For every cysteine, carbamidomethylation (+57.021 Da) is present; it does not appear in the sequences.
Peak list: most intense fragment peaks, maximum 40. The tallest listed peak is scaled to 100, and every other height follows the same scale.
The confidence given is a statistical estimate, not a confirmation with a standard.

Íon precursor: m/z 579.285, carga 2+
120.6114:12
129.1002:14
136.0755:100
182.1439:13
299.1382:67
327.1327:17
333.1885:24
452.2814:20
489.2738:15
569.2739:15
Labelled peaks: 136.0755 = immonium Y | 299.1382 = a2 | 333.1885 = y2 | 327.1327 = b2 | 489.2738 = y4
Top candidate: YYVGADGVWK
Match confidence: probable
Competing matches: none
Formula: C56H76N12O15; Calculated monoisotopic mass: 1156.5553 Da; Share of listed intensity explained: 75%; Bonds covered: 3 of 9; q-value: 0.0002; Taxon: Streptococcus pneumoniae; Precursor neutral mass: 1156.555 Da; Order taken from the database: V3-D6, G7-V8, W9-K10

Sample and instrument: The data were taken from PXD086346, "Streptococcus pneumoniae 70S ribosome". Species sampled: Streptococcus pneumoniae TIGR4. Digest: trypsin. MS/MS acquired on Q Exactive HF.